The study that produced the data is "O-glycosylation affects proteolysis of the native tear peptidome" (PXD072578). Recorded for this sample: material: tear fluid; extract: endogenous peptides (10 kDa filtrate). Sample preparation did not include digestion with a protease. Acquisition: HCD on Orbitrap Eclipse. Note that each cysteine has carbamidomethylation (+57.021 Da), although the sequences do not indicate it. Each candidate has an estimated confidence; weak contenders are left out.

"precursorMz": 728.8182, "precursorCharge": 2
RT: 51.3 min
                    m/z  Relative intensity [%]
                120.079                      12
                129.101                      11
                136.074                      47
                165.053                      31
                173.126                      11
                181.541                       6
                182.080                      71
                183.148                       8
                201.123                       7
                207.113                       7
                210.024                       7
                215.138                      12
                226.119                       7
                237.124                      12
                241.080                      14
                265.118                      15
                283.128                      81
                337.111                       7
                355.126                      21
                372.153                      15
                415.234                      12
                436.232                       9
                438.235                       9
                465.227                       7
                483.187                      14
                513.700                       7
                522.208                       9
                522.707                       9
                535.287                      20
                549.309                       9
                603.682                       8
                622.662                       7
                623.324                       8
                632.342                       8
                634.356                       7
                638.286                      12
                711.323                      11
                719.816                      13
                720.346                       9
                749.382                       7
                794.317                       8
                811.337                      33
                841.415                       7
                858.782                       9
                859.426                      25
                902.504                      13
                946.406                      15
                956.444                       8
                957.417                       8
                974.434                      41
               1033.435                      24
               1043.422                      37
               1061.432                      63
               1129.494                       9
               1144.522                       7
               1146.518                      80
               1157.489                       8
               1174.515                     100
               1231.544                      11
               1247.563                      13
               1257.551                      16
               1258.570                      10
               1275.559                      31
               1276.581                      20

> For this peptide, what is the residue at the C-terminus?
Tyrosine, Y.

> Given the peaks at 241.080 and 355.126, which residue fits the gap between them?
The two peaks differ by 114.046; this matches asparagine (N), residue mass 114.043.

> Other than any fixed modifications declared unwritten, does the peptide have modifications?
Reportable modification: yes; cyclisation to pyroglutamate on the N-terminus.

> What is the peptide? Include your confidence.
[Gln->pyro-Glu]-QENQDGRYSLTY
Reliability: secure

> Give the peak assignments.
136.07 immonium Y; 182.08 y1; 201.12 internal-SL; 215.14 internal-LT; 241.08 b2; 265.12 y2-H2O; 283.13 y2; 337.11 b3-H2O; 355.13 b3; 372.15 internal-ENQ; 465.23 y4-H2O; 483.19 b4; 522.21 b9-H2O 2+; 522.71 b9-NH3 2+; 638.29 b11 2+; 719.82 precursor-H2O 2+; 794.32 b7-NH3; 811.34 b7; 841.42 y7-H2O; 859.43 y7; 956.44 y8-H2O; 957.42 y8-NH3; 1033.44 a9; 1043.42 b9-H2O; 1061.43 b9; 1146.52 a10; 1157.49 b10-NH3; 1174.52 b10; 1247.56 a11; 1257.55 b11-H2O; 1275.56 b11

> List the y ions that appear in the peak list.
y1, y2 and y7.

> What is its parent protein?
Zinc-alpha-2-glycoprotein (AZGP1, P25311), residues 21 to 32.